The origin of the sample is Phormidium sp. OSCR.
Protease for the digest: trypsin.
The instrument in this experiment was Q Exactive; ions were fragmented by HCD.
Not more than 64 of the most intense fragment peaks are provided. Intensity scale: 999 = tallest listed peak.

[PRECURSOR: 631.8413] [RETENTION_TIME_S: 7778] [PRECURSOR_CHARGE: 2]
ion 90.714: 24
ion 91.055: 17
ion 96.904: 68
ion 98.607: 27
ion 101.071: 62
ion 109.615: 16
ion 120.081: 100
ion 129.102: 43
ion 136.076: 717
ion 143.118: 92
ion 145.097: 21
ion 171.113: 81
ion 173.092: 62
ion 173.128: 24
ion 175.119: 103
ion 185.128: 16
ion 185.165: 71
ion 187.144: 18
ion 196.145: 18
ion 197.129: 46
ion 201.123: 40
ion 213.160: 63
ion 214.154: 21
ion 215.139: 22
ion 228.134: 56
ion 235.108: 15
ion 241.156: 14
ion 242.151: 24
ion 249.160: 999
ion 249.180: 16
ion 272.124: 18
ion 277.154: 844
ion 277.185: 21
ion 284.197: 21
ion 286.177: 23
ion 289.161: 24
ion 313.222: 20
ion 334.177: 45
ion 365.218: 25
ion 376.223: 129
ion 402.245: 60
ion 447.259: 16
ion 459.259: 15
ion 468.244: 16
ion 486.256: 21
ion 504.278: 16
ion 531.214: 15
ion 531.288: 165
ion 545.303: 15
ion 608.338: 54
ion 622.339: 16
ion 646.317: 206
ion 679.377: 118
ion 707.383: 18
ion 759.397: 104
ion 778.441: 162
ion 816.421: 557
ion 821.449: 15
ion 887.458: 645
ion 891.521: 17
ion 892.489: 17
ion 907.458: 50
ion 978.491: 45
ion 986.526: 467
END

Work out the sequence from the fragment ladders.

The precursor has m/z 631.8413 and charge 2+, which gives a neutral mass of 1261.668 Da.

y ions in order from the C-terminus, measured from water plus a proton (19.018):
y1 175.119: +156.101 = R
y2 289.161: +114.042 = N
y3 402.245: +113.084 = L/I
y4 531.288: +129.043 = E
y5 646.317: +115.029 = D
y6 759.397: +113.080 = L/I
y7 816.421: +57.024 = G
y8 887.458: +71.037 = A
y9 986.526: +99.068 = V
MH+ exceeds the last y ion by 276.15, corresponding to a gap, perhaps L/I + Y

b series, read from the N-terminus, starting from a proton (1.007):
b2 277.154: +276.147 = a gap, perhaps L/I + Y
b3 376.223: +99.069 = V
b4 447.259: +71.036 = A
b5 504.278: +57.019 = G

Combined: [gap 276.147]VAGLDELNR. These steps give only the mass of each gap. L = Leu or Ile.

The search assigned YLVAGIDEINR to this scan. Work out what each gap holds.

YL weighs 276.147, for the gap of 276.147.
Peptide mass: 1261.667 Da (calculated).

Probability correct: 0.99
Ion assignments:
imm(Y)	136.08
VA-CO internal	143.12
VA internal	171.11
y1	175.12
LV-CO internal	185.17
LV internal	213.16
IN internal	228.13
AGI internal	242.15
a2	249.16
b2	277.15
LVA internal	284.20
y2	289.16
b3	376.22
y3	402.25
b4	447.26
b5	504.28
y4	531.29
y5	646.32
y6	759.40
y7	816.42
y8	887.46
y9	986.53